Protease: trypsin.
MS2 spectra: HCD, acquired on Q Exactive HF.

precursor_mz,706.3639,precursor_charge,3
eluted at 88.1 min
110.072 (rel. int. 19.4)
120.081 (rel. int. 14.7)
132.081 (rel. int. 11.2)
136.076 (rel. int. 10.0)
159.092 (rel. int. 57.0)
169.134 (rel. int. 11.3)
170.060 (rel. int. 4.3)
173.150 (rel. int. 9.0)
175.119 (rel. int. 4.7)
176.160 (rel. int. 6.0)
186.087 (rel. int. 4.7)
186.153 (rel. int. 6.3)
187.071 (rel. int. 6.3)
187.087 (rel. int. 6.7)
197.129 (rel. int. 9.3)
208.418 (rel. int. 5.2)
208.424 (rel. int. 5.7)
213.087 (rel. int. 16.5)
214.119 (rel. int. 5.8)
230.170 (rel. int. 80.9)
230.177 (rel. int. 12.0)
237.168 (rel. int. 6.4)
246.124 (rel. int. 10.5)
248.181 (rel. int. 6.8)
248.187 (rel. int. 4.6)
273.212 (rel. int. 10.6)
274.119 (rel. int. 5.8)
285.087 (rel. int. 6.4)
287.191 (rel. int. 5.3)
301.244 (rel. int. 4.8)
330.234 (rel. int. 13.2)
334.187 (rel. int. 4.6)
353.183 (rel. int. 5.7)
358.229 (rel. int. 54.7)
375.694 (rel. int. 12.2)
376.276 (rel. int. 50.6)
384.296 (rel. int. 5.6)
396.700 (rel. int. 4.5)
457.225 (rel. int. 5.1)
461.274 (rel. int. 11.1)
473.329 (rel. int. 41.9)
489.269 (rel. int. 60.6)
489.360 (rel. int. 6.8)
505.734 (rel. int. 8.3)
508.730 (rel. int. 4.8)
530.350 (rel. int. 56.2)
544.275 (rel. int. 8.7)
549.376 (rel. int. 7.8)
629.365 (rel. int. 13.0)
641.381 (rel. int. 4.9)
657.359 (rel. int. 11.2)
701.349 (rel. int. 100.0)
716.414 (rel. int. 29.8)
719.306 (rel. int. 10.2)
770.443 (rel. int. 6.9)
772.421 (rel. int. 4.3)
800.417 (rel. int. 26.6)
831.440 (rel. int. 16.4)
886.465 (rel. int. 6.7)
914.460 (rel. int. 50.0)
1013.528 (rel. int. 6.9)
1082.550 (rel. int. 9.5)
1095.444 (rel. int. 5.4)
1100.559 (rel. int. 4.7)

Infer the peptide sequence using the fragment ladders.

The precursor ion (m/z 706.3639, charge 3+) has a neutral mass of 2116.070 Da.

Start at 19.018 (water plus a proton) and follow the y series from the C-terminus:
y1 376.276: +357.258 = K(+229.16)
y2 473.329: +97.053 = P
y3 530.350: +57.021 = G
y(n) 716.414: +186.064 = possibly W, or A + D, or E + G (order not shown)
y(n) 831.440: +115.026 = D
Subtracting the last y ion from MH+: 1285.64 = an open gap

b ladder as read from the N-terminus, with a proton (1.007) as the base:
b1 358.229: +357.222 = Q with the terminal +229.16
b2 489.269: +131.040 = M
b4 701.349: +212.080 = possibly D + P (order not shown)
b5 800.417: +99.068 = V
b6 914.460: +114.043 = N
b7 1013.528: +99.068 = V
b8 1100.559: +87.031 = S

From b 1100.559, y 831.440 and the neutral mass: 186.09 = W

These singly charged ions give only part of the sequence: [TMT6plex]-QM[212.080]VNVSWD[186.064]GPK[TMT6plex].

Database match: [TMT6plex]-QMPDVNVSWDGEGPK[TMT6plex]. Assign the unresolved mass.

212.080 = PD (calculated 212.080)
186.064 = GE (calculated 186.064)
Whole peptide: calculated 2116.066 Da, measured 2116.070.

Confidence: very strong, 99%
Assigned peaks: 159.09 = imm. W, 187.07 = int. GE, 213.09 = int. PD, 214.12 = int. VN, 230.17 = tag ion, 237.17 = y2++, 246.12 = int. SW-CO, 274.12 = int. SW, 330.23 = a1, 358.23 = b1, 376.28 = y1, 461.27 = a2, 473.33 = y2, 489.27 = b2, 530.35 = y3, 641.38 = y4-H2O, 701.35 = b4, 716.41 = y5, 772.42 = a5, 800.42 = b5, 831.44 = y6, 886.47 = a6, 914.46 = b6, 1013.53 = b7, 1082.55 = b8-H2O, 1100.56 = b8